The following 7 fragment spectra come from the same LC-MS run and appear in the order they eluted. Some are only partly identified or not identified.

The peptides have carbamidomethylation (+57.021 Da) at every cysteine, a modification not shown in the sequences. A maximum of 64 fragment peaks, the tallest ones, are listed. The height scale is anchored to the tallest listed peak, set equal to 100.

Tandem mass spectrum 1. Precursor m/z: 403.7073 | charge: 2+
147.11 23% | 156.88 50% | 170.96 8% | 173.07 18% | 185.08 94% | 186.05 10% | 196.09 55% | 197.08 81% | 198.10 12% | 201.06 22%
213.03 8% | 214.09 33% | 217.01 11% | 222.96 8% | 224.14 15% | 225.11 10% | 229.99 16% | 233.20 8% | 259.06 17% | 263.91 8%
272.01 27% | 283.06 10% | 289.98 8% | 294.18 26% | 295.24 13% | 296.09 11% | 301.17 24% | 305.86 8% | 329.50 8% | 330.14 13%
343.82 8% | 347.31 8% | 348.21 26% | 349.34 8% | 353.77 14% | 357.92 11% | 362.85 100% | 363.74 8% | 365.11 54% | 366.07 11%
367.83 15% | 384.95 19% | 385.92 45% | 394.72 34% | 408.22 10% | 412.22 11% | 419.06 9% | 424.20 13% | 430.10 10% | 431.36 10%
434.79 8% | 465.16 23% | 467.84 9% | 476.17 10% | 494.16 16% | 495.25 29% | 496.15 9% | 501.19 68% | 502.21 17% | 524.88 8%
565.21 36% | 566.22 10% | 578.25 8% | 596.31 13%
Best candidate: unknown

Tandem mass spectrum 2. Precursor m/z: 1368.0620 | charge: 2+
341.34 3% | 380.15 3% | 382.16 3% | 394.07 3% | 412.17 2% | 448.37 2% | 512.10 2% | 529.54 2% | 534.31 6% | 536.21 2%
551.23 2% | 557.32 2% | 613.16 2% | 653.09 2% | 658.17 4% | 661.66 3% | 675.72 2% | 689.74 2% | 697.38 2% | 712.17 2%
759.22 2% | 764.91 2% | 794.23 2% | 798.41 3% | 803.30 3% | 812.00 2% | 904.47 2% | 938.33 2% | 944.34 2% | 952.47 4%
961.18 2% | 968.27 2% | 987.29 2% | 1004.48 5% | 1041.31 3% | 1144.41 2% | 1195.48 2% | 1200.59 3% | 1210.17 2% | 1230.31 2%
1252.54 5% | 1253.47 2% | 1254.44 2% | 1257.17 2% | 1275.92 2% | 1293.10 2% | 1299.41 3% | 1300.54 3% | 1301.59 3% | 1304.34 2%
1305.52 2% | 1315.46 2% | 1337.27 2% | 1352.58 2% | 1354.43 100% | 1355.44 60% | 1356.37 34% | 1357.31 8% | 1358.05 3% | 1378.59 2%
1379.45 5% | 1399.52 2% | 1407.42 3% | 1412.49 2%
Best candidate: unassigned

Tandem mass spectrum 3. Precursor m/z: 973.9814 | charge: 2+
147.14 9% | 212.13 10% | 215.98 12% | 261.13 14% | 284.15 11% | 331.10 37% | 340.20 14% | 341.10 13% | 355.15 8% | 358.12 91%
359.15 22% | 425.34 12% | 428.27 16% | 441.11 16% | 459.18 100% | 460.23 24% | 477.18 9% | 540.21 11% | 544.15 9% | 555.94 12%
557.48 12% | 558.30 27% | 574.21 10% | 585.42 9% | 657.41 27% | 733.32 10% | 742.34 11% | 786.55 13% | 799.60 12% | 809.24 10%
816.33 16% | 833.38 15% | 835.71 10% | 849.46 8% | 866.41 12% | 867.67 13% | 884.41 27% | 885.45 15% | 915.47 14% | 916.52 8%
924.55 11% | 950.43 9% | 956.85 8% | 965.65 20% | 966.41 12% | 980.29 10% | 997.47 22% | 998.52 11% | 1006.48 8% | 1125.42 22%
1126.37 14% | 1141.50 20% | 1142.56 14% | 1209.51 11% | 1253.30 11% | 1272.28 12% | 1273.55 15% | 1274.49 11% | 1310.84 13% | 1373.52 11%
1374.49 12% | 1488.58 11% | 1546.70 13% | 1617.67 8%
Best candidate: TNDAGDTM[Oxidation]QLNLVVTPNK
Reliability: 0.99
Next best: none in contention
Peak identities:
147.14 9% <y1+> | 212.13 10% <unknown> | 215.98 12% <b2+> | 261.13 14% <y2+> | 284.15 11% <unknown> | 331.10 37% <b3+> | 340.20 14% <y3-H2O+> | 341.10 13% <unknown> | 355.15 8% <unknown> | 358.12 91% <y3+>
359.15 22% <y3+ 13C> | 425.34 12% <unknown> | 428.27 16% <unknown> | 441.11 16% <b5-H2O+> | 459.18 100% <y4+ or b5+> | 460.23 24% <unknown> | 477.18 9% <unknown> | 540.21 11% <y5-H2O+> | 544.15 9% <unknown> | 555.94 12% <unknown>
557.48 12% <unknown> | 558.30 27% <y5+> | 574.21 10% <b6+> | 585.42 9% <unknown> | 657.41 27% <y6+> | 733.32 10% <unknown> | 742.34 11% <unknown> | 786.55 13% <unknown> | 799.60 12% <unknown> | 809.24 10% <unknown>
816.33 16% <unknown> | 833.38 15% <unknown> | 835.71 10% <unknown> | 849.46 8% <unknown> | 866.41 12% <y16++ or y8-H2O+> | 867.67 13% <unknown> | 884.41 27% <y8+> | 885.45 15% <y8+ 13C> | 915.47 14% <unknown> | 916.52 8% <unknown>
924.55 11% <unknown> | 950.43 9% <b9+> | 956.85 8% <unknown> | 965.65 20% <unknown> | 966.41 12% <unknown> | 980.29 10% <unknown> | 997.47 22% <y9+> | 998.52 11% <y9+ 13C> | 1006.48 8% <unknown> | 1125.42 22% <unknown>
1126.37 14% <unknown> | 1141.50 20% <unknown> | 1142.56 14% <unknown> | 1209.51 11% <unknown> | 1253.30 11% <unknown> | 1272.28 12% <unknown> | 1273.55 15% <b12-NH3+> | 1274.49 11% <b12-NH3+ 13C> | 1310.84 13% <unknown> | 1373.52 11% <unknown>
1374.49 12% <unknown> | 1488.58 11% <b14+ or y13+> | 1546.70 13% <unknown> | 1617.67 8% <unknown>

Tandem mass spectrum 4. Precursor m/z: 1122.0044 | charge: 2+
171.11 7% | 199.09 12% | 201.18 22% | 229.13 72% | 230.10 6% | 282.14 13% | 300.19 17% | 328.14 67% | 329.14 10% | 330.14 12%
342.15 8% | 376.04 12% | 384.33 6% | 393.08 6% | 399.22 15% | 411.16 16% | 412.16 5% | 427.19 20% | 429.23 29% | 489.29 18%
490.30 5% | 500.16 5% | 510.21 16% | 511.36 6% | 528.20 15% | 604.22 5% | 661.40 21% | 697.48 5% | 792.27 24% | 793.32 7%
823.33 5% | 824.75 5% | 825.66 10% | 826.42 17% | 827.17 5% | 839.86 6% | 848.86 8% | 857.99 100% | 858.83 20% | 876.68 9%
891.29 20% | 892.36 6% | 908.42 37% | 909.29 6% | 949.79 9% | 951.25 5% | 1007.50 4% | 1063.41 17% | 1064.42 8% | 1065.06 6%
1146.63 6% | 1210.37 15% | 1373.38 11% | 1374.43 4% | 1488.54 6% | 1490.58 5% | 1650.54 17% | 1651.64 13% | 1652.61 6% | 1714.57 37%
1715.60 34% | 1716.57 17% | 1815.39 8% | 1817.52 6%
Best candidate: no reliable match

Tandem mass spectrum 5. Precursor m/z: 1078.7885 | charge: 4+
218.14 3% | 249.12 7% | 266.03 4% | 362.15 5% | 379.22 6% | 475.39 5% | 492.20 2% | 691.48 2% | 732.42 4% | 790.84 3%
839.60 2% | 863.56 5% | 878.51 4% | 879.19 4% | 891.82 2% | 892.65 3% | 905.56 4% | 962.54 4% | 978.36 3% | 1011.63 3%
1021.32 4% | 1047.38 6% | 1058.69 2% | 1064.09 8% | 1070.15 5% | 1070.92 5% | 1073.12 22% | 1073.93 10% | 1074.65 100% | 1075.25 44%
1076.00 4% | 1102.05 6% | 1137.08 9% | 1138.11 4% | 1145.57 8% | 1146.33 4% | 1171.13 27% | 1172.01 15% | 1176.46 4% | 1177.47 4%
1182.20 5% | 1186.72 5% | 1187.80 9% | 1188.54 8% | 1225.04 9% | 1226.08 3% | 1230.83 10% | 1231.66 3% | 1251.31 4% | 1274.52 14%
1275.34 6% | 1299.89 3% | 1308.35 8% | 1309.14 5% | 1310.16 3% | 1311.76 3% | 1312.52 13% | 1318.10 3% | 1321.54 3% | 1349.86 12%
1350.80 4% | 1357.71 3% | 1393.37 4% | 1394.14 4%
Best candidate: QHILMQQMLQEFAVNEVKPLAADVDEEERFPEETVAK
Reliability: 0.99
Next best: none in contention
Peak identities:
218.14 3% <y2+> | 249.12 7% <b2-NH3+> | 266.03 4% <b2+> | 362.15 5% <b3-NH3+> | 379.22 6% <b3+> | 475.39 5% <unknown> | 492.20 2% <b4+> | 691.48 2% <unknown> | 732.42 4% <y12++> | 790.84 3% <unknown>
839.60 2% <y14++> | 863.56 5% <unknown> | 878.51 4% <unknown> | 879.19 4% <unknown> | 891.82 2% <unknown> | 892.65 3% <unknown> | 905.56 4% <unknown> | 962.54 4% <unknown> | 978.36 3% <unknown> | 1011.63 3% <unknown>
1021.32 4% <unknown> | 1047.38 6% <unknown> | 1058.69 2% <unknown> | 1064.09 8% <unknown> | 1070.15 5% <unknown> | 1070.92 5% <unknown> | 1073.12 22% <y19++> | 1073.93 10% <unknown> | 1074.65 100% <prec-H2O++++> | 1075.25 44% <unknown>
1076.00 4% <unknown> | 1102.05 6% <unknown> | 1137.08 9% <y20++> | 1138.11 4% <unknown> | 1145.57 8% <y30+++> | 1146.33 4% <unknown> | 1171.13 27% <unknown> | 1172.01 15% <unknown> | 1176.46 4% <unknown> | 1177.47 4% <unknown>
1182.20 5% <unknown> | 1186.72 5% <y21++> | 1187.80 9% <y10-H2O+ or y31+++> | 1188.54 8% <y10-NH3+> | 1225.04 9% <b21++> | 1226.08 3% <unknown> | 1230.83 10% <y32+++> | 1231.66 3% <unknown> | 1251.31 4% <y22++> | 1274.52 14% <y33+++>
1275.34 6% <unknown> | 1299.89 3% <unknown> | 1308.35 8% <y23++> | 1309.14 5% <unknown> | 1310.16 3% <unknown> | 1311.76 3% <unknown> | 1312.52 13% <unknown> | 1318.10 3% <b23++> | 1321.54 3% <unknown> | 1349.86 12% <y35+++>
1350.80 4% <unknown> | 1357.71 3% <y24++> | 1393.37 4% <y25++> | 1394.14 4% <unknown>

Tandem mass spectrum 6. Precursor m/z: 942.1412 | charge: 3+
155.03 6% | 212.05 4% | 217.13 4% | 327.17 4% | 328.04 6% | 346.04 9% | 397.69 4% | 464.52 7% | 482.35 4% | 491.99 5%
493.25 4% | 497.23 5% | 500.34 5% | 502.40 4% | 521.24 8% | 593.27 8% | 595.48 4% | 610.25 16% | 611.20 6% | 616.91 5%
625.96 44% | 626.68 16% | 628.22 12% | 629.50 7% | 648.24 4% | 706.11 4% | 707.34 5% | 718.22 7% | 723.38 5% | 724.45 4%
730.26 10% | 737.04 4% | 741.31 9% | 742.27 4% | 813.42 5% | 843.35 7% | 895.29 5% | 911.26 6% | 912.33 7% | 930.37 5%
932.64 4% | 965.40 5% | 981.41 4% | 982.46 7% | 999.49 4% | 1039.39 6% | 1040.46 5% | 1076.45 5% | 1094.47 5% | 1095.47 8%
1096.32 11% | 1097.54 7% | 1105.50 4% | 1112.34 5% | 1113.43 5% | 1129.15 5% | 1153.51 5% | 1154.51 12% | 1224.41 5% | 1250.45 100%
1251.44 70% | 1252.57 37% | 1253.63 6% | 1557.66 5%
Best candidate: QAIESVINGSIEM[Oxidation]SVPGGPVLSGFYEK
Reliability: 0.90
Next best: none in contention
Peak identities:
155.03 6% <unknown> | 212.05 4% <unknown> | 217.13 4% <unknown> | 327.17 4% <unknown> | 328.04 6% <unknown> | 346.04 9% <unknown> | 397.69 4% <unknown> | 464.52 7% <unknown> | 482.35 4% <unknown> | 491.99 5% <unknown>
493.25 4% <unknown> | 497.23 5% <unknown> | 500.34 5% <unknown> | 502.40 4% <unknown> | 521.24 8% <unknown> | 593.27 8% <unknown> | 595.48 4% <unknown> | 610.25 16% <b6-H2O+> | 611.20 6% <unknown> | 616.91 5% <unknown>
625.96 44% <y12++> | 626.68 16% <unknown> | 628.22 12% <b6+> | 629.50 7% <unknown> | 648.24 4% <unknown> | 706.11 4% <unknown> | 707.34 5% <unknown> | 718.22 7% <unknown> | 723.38 5% <b7-H2O+> | 724.45 4% <unknown>
730.26 10% <y6+> | 737.04 4% <unknown> | 741.31 9% <b7+> | 742.27 4% <b7+ 13C> | 813.42 5% <unknown> | 843.35 7% <y7+> | 895.29 5% <b9-NH3+> | 911.26 6% <unknown> | 912.33 7% <b9+> | 930.37 5% <unknown>
932.64 4% <unknown> | 965.40 5% <unknown> | 981.41 4% <b10-H2O+> | 982.46 7% <unknown> | 999.49 4% <b10+> | 1039.39 6% <y9+> | 1040.46 5% <y9+ 13C> | 1076.45 5% <unknown> | 1094.47 5% <b11-H2O+> | 1095.47 8% <b11-NH3+>
1096.32 11% <y10+> | 1097.54 7% <unknown> | 1105.50 4% <unknown> | 1112.34 5% <b11+> | 1113.43 5% <b11+ 13C> | 1129.15 5% <unknown> | 1153.51 5% <y11+> | 1154.51 12% <unknown> | 1224.41 5% <b12-NH3+> | 1250.45 100% <y12+>
1251.44 70% <y12+ 13C> | 1252.57 37% <unknown> | 1253.63 6% <unknown> | 1557.66 5% <b15-NH3+>

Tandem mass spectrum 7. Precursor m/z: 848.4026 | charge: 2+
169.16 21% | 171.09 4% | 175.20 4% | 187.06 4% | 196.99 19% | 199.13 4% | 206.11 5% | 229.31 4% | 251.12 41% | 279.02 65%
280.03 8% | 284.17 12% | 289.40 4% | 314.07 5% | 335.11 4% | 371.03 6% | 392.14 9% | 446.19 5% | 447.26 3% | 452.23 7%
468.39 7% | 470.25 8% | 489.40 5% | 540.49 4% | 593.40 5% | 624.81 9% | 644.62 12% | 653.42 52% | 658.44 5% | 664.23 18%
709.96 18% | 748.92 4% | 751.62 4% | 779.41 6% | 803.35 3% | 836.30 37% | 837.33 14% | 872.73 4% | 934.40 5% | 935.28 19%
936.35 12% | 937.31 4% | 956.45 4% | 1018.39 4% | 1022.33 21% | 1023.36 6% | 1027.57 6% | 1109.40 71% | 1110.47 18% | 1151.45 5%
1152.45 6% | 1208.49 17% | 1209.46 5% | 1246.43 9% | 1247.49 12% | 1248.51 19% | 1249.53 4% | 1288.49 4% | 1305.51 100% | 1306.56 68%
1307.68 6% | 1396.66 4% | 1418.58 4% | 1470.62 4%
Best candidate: unknown

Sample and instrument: The sample was sourced from Filifactor alocis. Plate-grown cells (FAA, anaerobic, 3 days) suspended in PBS, digested with PreOmics iST kit; nano-LC C18 (EASY-Spray) 110 min gradient, Orbitrap Fusion DDA, HCD ion trap MS/MS; pooled reference sample for Progenesis label-free quantification. The sample: material: cells; medium: fastidious anaerobe agar; time: 3 days; extract: tryptic digest (PreOmics iST). The peptides come from proteins digested with trypsin. The fragmentation method was HCD, and the measurements were made on Orbitrap Fusion. Fragment m/z values are accurate only to about 0.5.